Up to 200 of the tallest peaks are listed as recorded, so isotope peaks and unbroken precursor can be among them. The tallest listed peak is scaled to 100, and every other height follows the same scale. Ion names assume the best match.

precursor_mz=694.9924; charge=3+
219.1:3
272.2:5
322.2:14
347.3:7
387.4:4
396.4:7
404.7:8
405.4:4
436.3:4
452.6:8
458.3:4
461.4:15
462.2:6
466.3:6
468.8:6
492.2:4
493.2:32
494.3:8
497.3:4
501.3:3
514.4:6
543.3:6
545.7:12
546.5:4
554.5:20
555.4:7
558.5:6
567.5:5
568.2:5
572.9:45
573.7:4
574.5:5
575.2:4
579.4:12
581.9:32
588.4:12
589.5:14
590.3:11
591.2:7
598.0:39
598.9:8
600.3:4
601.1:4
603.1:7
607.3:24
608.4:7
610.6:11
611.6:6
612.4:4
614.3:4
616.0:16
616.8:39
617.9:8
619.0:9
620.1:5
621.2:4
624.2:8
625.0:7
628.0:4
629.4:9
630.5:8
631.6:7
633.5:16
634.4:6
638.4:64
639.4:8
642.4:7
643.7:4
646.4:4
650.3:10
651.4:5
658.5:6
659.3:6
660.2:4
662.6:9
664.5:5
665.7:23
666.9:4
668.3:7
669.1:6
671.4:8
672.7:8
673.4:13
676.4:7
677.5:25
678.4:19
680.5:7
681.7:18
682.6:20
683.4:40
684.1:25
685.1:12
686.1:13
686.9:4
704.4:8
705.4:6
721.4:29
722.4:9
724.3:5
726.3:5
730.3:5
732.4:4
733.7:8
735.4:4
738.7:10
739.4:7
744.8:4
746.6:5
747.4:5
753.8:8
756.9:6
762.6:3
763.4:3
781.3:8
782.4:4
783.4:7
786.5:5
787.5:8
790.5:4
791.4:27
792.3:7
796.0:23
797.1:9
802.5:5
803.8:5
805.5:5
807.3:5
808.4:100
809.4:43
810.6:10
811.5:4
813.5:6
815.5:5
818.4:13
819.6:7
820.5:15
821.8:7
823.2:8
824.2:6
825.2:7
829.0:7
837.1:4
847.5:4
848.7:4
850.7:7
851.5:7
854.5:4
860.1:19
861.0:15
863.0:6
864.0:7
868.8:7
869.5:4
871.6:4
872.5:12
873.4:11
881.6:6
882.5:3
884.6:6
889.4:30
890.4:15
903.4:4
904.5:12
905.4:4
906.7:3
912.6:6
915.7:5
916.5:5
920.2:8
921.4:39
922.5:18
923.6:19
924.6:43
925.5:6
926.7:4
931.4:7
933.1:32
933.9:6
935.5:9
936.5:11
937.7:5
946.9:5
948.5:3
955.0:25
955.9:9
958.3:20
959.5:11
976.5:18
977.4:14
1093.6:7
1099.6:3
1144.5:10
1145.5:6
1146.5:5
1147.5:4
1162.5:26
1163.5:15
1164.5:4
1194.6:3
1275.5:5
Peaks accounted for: y2 +FR at 322.2, y3 +N at 436.3, y4 +G at 493.2, y5 +N at 607.3, y6 +N at 721.4, y7 +S at 808.4, y7(2+) at 404.7, y8 +L at 921.4, y8(2+) at 461.4, y9(2+) +W at 554.5, y10(2+) +S at 598.0, y11(2+) +A at 633.5, y16(2+) at 933.1, b2 +AF at 219.1, b7 at 818.4, b8 +A at 889.4, b9 +S at 976.5, b10 +W at 1162.5, b10(2+) at 581.9, b11 +L at 1275.5, b11(2+) at 638.4, b12(2+) +S at 681.7, b14(2+) +NN at 796.0, b17(2+) +GNF at 955.0, y8-17 at 904.5, b10-18 at 1144.5, b10-18(2+) at 572.9, b11-18(2+) at 629.4, y4 M+1 at 494.3, y5 M+1 at 608.4, y6 M+1 at 722.4, y7 M+1 at 809.4, b8 M+1 at 890.4, y8-17 M+1 at 905.4, y8 M+1 at 922.5, b10-18 M+1 at 1145.5, b10 M+1 at 1163.5
Hits:
#1 AFQDQDLASWLSNNGNFR: 99%
Monoisotopic mass: 2081.9555 Da
Mass error: -0.1 ppm
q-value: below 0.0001
Measured neutral mass: 2081.955 Da
Residues the ladder does not order: A1-F2, Q3-L7

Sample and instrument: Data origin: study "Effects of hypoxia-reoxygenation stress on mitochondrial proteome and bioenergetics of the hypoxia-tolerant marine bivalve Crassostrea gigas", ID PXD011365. Sample species: Magallana gigas. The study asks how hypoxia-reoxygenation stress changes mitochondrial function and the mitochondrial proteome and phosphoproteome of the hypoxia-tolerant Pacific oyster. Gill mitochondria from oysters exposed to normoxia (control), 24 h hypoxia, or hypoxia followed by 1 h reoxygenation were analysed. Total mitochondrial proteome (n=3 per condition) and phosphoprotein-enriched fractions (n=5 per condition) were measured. Sample details: material: gill mitochondria; extract: phosphoprotein-enriched mitochondrial proteins. The protein sample was treated with trypsin for digestion. MS2 resolution: low (0.5 m/z tolerance).